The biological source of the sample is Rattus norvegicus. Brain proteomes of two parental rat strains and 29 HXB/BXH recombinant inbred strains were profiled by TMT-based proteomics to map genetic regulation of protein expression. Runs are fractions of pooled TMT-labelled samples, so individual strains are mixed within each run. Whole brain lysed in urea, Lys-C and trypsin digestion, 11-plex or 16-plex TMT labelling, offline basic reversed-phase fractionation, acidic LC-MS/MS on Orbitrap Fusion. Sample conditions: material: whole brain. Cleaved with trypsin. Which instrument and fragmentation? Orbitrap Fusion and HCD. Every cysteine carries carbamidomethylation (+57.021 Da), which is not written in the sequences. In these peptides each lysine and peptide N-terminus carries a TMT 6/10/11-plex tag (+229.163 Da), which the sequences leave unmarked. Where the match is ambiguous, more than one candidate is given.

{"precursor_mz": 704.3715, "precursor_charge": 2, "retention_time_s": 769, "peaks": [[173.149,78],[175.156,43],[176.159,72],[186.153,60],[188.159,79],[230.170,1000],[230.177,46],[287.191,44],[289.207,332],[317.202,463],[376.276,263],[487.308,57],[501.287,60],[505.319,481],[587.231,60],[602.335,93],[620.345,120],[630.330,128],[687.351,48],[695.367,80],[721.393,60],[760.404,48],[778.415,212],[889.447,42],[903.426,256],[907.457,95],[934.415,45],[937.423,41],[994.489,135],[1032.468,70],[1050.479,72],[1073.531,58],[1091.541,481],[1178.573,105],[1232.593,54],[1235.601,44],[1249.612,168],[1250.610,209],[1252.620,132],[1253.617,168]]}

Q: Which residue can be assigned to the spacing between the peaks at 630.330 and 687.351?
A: For a gap of 57.021, the match is glycine (G), with residue mass 57.021.

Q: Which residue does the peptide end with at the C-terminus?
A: It is lysine (K).

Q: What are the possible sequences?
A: SPSEGTDEK
Chance of being right: 99%

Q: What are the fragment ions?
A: 230.170 -> tag ion; 289.207 -> a1; 317.202 -> b1; 376.276 -> y1; 487.308 -> y2-H2O; 501.287 -> b3; 505.319 -> y2; 587.231 -> internal PSEGTD; 602.335 -> y3-H2O; 620.345 -> y3; 630.330 -> b4; 687.351 -> b5; 695.367 -> p-H2O^2; 721.393 -> y4; 760.404 -> y5-H2O; 778.415 -> y5; 889.447 -> y6-H2O; 903.426 -> b7; 907.457 -> y6; 994.489 -> y7; 1032.468 -> b8; 1073.531 -> y8-H2O; 1091.541 -> y8

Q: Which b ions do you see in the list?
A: b1, b3, b4, b5, b7 and b8.